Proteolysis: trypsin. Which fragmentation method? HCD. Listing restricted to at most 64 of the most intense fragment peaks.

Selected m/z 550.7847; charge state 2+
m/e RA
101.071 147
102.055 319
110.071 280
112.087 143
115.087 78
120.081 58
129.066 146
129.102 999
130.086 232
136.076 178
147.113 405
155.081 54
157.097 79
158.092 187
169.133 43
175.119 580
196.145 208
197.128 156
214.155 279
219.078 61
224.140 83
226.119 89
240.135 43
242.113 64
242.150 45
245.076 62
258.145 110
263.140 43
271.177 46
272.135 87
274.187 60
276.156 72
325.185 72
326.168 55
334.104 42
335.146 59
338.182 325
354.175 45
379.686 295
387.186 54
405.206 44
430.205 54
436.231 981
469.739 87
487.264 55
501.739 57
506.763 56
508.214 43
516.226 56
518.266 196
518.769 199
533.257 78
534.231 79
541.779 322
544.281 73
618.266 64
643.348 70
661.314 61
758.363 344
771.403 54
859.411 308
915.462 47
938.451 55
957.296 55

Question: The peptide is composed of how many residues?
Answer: The peptide has 9 residues.

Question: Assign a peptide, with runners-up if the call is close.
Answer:
1) QITPQQQ[Deamidated]EK | 90%
2) QITPQQ[Deamidated]QEK | 10%
The fragments leave the site open.

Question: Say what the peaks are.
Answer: 147.113: y1, 276.156: y2, 405.206: y3, 533.257: y4, 661.314: y5, 758.363: y6, 379.686: y6^2+, 859.411: y7, 430.205: y7^2+, 242.150: b2, 129.102: y1-H2O, 130.086: y1-NH3, 258.145: y2-H2O, 387.186: y3-H2O, 516.226: y4-NH3, 224.140: b2-H2O, 325.185: b3-H2O, 326.168: b3-NH3, 101.071: a1, 214.155: a2, 541.779: prec-H2O^2+, 354.175: internal PQQ, 102.055: imm E

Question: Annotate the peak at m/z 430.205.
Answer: Ion: y7^2+. m/z: 430.205. Corresponds to the last 7 residues (TPQQQEK), charge 2+.

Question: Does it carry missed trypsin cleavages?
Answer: Missed cleavages: none.

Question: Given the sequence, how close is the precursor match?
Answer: Since the calculated m/z is 550.7828, the error works out to +3.5 ppm.